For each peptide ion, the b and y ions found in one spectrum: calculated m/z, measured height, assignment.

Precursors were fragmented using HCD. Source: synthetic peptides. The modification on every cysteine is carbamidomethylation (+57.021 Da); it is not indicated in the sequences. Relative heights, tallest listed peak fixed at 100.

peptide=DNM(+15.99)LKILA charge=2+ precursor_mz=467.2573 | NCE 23
    203.139; 30 [y_2]
    230.077; 13 [b_2]
    309.649; 2 [b_5²⁺]
    316.223; 3 [y_3]
    352.722; 9 [y_6²⁺]
    366.191; 10 [b_6²⁺]
    377.113; 17 [b_3]
    409.744; 5 [y_7²⁺]
    422.733; 12 [b_7²⁺]
    444.318; 11 [y_4]
    490.197; 13 [b_4]
    557.402; 15 [y_5]
    618.292; 17 [b_5]
    704.438; 18 [y_6]
    731.376; 100 [b_6]
    844.460; 20 [b_7]

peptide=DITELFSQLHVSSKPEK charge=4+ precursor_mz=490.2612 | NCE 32
    147.113; 21 [y_1]
    187.108; 4 [y_3²⁺]
    229.118; 48 [b_2]
    251.155; 9 [y_4²⁺]
    276.155; 6 [y_2]
    330.166; 9 [b_3]
    373.208; 59 [y_3]
    387.721; 2 [y_7²⁺]
    413.895; 3 [y_11³⁺]
    456.251; 22 [y_8²⁺]
    459.209; 7 [b_4]
    462.917; 5 [y_12³⁺]
    501.303; 6 [y_4]
    512.793; 15 [y_9²⁺]
    576.822; 13 [y_10²⁺]
    588.335; 6 [y_5]
    620.338; 100 [y_11²⁺]
    675.367; 37 [y_6]
    693.872; 92 [y_12²⁺]
    750.414; 78 [y_13²⁺]
    774.436; 28 [y_7]
    814.936; 8 [y_14²⁺]
    911.495; 27 [y_8]
    1024.579; 12 [y_9]
    1152.637; 3 [y_10]
    1239.669; 6 [y_11]

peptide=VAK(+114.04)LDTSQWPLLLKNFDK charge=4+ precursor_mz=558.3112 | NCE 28
    147.113; 8 [y_1]
    171.113; 20 [b_2]
    207.129; 1 [b_3²⁺]
    262.140; 2 [y_2]
    321.184; 5 [b_5²⁺]
    326.177; 2 [y_5²⁺]
    363.222; 4 [y_9³⁺]
    371.708; 7 [b_6²⁺]
    382.719; 2 [y_6²⁺]
    409.208; 2 [y_3]
    413.251; 12 [b_3]
    415.224; 5 [b_7²⁺]
    425.248; 4 [y_10³⁺]
    439.261; 5 [y_7²⁺]
    467.934; 3 [y_11³⁺]
    479.254; 3 [b_8²⁺]
    495.803; 4 [y_8²⁺]
    496.945; 2 [y_12³⁺]
    523.251; 6 [y_4]
    526.335; 6 [b_4]
    530.628; 2 [y_13³⁺]
    544.329; 100 [y_9²⁺]
    572.293; 6 [b_9²⁺]
    637.369; 96 [y_10²⁺]
    641.362; 11 [b_5]
    651.346; 12 [y_5]
    687.377; 45 [y_16³⁺]
    701.398; 28 [y_11²⁺]
    711.056; 30 [y_17³⁺]
    742.409; 11 [b_6]
    744.914; 27 [y_12²⁺]
    764.430; 14 [y_6]
    795.438; 13 [y_13²⁺]
    829.441; 5 [b_7]
    852.951; 13 [y_14²⁺]
    877.514; 11 [y_7]
    909.493; 11 [y_15²⁺]
    957.500; 10 [b_8]
    990.598; 7 [y_8]
    1087.651; 30 [y_9]
    1273.730; 2 [y_10]

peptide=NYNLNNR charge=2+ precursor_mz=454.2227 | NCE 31
    175.119; 26 [y_1]
    278.114; 16 [b_2]
    289.162; 8 [y_2]
    315.670; 1 [y_5²⁺]
    392.156; 11 [b_3]
    397.201; 2 [y_6²⁺]
    403.205; 33 [y_3]
    516.289; 50 [y_4]
    630.332; 100 [y_5]
    793.395; 21 [y_6]

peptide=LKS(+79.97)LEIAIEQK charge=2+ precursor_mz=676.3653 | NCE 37
    147.113; 48 [y_1]
    242.186; 100 [b_2]
    275.171; 63 [y_2]
    404.214; 59 [y_3]
    409.185; 3 [b_3]
    517.298; 59 [y_4]
    588.335; 81 [y_5]
    619.823; 4 [y_10²⁺]
    651.311; 6 [b_5]
    701.419; 49 [y_6]
    764.395; 4 [b_6]
    830.462; 35 [y_7]
    835.432; 11 [b_7]
    943.546; 36 [y_8]
    948.517; 3 [b_8]
    1110.544; 10 [y_9]

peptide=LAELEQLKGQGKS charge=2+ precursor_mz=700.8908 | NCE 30
    185.128; 81 [b_2]
    234.145; 12 [y_2]
    291.166; 25 [y_3]
    314.171; 100 [b_3]
    427.255; 22 [b_4]
    476.246; 38 [y_5]
    544.309; 33 [y_10²⁺]
    556.298; 14 [b_5]
    604.341; 41 [y_6]
    608.830; 53 [y_11²⁺]
    644.349; 43 [y_12²⁺]
    648.370; 12 [b_12²⁺]
    684.356; 27 [b_6]
    717.425; 25 [y_7]
    797.440; 18 [b_7]
    845.484; 27 [y_8]
    974.527; 61 [y_9]
    982.557; 11 [b_9]
    1087.611; 33 [y_10]
    1110.615; 20 [b_10]
    1216.653; 17 [y_11]

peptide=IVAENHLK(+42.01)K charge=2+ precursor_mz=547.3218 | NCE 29
    147.113; 12 [y_1]
    213.160; 33 [b_2]
    284.197; 5 [b_3]
    317.218; 13 [y_2]
    341.206; 1 [y_5²⁺]
    405.727; 5 [y_6²⁺]
    413.239; 1 [b_4]
    430.302; 5 [y_3]
    441.246; 43 [y_7²⁺]
    490.780; 35 [y_8²⁺]
    567.361; 5 [y_4]
    664.341; 6 [b_6]
    681.404; 12 [y_5]
    777.425; 2 [b_7]
    810.447; 15 [y_6]
    881.484; 100 [y_7]
    947.531; 5 [b_8]
    980.552; 14 [y_8]

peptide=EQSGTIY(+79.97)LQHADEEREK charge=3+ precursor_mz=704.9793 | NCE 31
    147.113; 4 [y_1]
    258.108; 27 [b_2]
    432.257; 10 [y_3]
    507.236; 25 [y_8²⁺]
    561.299; 16 [y_4]
    571.265; 12 [y_9²⁺]
    627.807; 26 [y_10²⁺]
    690.342; 20 [y_5]
    749.322; 100 [y_11²⁺]
    805.369; 27 [y_6]
    805.864; 56 [y_12²⁺]
    856.388; 32 [y_13²⁺]
    876.406; 62 [y_7]
    884.899; 36 [y_14²⁺]
    928.415; 65 [y_15²⁺]
    1013.465; 35 [y_8]
    1141.523; 13 [y_9]
    1254.607; 5 [y_10]

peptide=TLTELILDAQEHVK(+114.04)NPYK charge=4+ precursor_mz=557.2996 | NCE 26
    147.113; 1 [y_1]
    215.139; 6 [b_2]
    316.187; 1 [b_3]
    407.229; 3 [y_3]
    443.230; 1 [y_10³⁺]
    445.229; 9 [b_4]
    481.572; 2 [y_11³⁺]
    500.272; 2 [y_7²⁺]
    519.267; 17 [y_12³⁺]
    521.272; 3 [y_4]
    556.962; 8 [y_13³⁺]
    558.313; 28 [b_5]
    564.793; 3 [y_8²⁺]
    628.823; 6 [y_9²⁺]
    664.341; 27 [y_10²⁺]
    671.397; 15 [b_6]
    682.856; 2 [b_12²⁺]
    721.855; 100 [y_11²⁺]
    763.410; 3 [y_5]
    778.397; 93 [y_12²⁺]
    834.939; 10 [y_13²⁺]
    862.478; 2 [y_6]
    891.481; 9 [y_14²⁺]
    999.537; 2 [y_7]

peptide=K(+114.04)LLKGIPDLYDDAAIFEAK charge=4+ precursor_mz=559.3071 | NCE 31
    147.113; 8 [y_1]
    218.150; 33 [y_2]
    247.634; 3 [y_4²⁺]
    299.208; 1 [b_4²⁺]
    304.176; 13 [y_5²⁺]
    339.695; 2 [y_6²⁺]
    347.193; 14 [y_3]
    356.229; 6 [b_2]
    384.261; 4 [b_6²⁺]
    432.787; 1 [b_7²⁺]
    469.313; 7 [b_3]
    490.300; 22 [b_8²⁺]
    494.261; 100 [y_4]
    546.842; 41 [b_9²⁺]
    597.408; 3 [b_4]
    607.345; 65 [y_5]
    628.374; 20 [b_10²⁺]
    654.430; 4 [b_5]
    678.382; 47 [y_6]
    685.888; 15 [b_11²⁺]
    743.401; 46 [b_12²⁺]
    749.419; 10 [y_7]
    767.514; 41 [b_6]
    778.920; 25 [b_13²⁺]
    814.438; 7 [b_14²⁺]
    864.446; 7 [y_8]
    979.473; 5 [y_9]
    979.594; 6 [b_8]
    1092.678; 12 [b_9]
    1142.536; 2 [y_10]
    1255.741; 1 [b_10]

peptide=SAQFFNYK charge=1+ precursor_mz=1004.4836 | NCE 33
    147.113; 15 [y_1]
    159.076; 22 [b_2]
    287.135; 100 [b_3]
    310.176; 44 [y_2]
    424.219; 75 [y_3]
    434.203; 66 [b_4]
    571.287; 71 [y_4]
    581.272; 26 [b_5]
    695.315; 9 [b_6]
    718.356; 48 [y_5]
    846.414; 10 [y_6]
    858.378; 14 [b_7]
    917.452; 3 [y_7]